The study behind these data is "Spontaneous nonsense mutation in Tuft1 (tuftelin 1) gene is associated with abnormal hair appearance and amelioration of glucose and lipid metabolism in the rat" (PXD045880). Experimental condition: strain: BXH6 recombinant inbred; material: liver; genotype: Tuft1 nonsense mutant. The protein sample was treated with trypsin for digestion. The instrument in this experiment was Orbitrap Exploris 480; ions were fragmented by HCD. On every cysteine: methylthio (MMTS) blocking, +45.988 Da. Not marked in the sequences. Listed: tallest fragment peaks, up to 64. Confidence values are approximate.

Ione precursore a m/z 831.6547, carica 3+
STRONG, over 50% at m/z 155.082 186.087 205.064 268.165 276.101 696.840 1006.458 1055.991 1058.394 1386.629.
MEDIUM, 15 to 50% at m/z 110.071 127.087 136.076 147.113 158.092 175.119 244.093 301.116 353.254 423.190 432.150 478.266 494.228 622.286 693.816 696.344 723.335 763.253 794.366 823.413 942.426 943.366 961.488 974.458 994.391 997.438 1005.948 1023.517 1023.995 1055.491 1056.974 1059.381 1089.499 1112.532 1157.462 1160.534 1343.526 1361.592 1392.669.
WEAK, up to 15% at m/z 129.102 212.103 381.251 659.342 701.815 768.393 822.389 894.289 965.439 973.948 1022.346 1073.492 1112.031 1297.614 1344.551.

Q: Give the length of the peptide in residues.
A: Its length is 22 residues.

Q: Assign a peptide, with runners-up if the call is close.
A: NADMSEDMQQDAVDCATQAM(+15.99)EK - 0.99

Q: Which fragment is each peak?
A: {"1058.394": "y9", "186.087": "b2", "943.366": "y8", "723.335": "y6", "301.116": "b3", "1157.462": "y10", "494.228": "y4", "763.253": "b7", "994.391": "y9-CH4SO", "794.366": "y7", "158.092": "a2", "147.113": "y1", "423.190": "y3", "1343.526": "y12", "622.286": "y5", "432.150": "b4", "1022.346": "b9", "129.102": "y1-H2O", "894.289": "b8", "212.103": "y3 2+"}

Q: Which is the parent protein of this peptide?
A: Dynein light chain 2, cytoplasmic (Dynll2, Q78P75), residues 10 to 31.

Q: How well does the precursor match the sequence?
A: With a calculated m/z of 831.6496, the error comes to +6.1 ppm.

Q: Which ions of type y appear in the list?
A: y1, y3, y4, y5, y6, y7, y8, y9, y10 and y12.

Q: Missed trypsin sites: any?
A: No site was missed.